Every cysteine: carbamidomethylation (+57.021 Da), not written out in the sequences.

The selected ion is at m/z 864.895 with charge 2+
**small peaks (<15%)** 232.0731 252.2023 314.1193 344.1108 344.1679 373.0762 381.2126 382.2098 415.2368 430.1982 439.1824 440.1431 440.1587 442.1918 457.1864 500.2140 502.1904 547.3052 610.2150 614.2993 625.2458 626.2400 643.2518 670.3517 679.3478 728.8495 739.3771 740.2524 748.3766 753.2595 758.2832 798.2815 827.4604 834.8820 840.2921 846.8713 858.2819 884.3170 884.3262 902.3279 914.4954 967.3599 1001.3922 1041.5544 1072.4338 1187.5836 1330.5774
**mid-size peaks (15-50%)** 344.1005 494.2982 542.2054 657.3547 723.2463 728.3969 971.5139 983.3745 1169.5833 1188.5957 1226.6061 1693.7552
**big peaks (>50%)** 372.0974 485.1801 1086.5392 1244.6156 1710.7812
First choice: CGGN(-17.03)LGTDGSVAYLFSK, probability 70%; or none of these, probability 30%
Precursor neutral mass: 1727.775 Da
Peak assignments:
344.1005  a4
372.0974  b4
381.2126  y3
457.1864  a5
485.1801  b5
494.2982  y4
542.2054  b6
614.2993  y12-NH3(2+)
625.2458  b7-H2O
643.2518  b7
657.3547  y5
670.3517  y13-H2O(2+)
679.3478  y13(2+)
728.3969  y6
740.2524  b8-H2O
758.2832  b8
798.2815  b9-NH3
827.4604  y7
884.3170  b10-H2O
902.3279  b10
914.4954  y8
971.5139  y9
983.3745  b11-H2O
1001.3922  b11
1072.4338  b12
1086.5392  y10
1169.5833  y11-H2O
1187.5836  y11
1226.6061  y12-H2O
1244.6156  y12
1330.5774  b14-H2O

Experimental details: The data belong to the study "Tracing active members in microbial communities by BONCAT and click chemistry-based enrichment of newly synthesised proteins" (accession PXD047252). Organisms in this study: Saccharomyces cerevisiae and Escherichia coli str. K-12 substr. W3110. Conditions of this sample: extract: newly synthesised protein eluate (amino acid-blocked streptavidin beads). The proteins underwent trypsin digestion. The instrument used was Bruker Daltonics timsTOF series.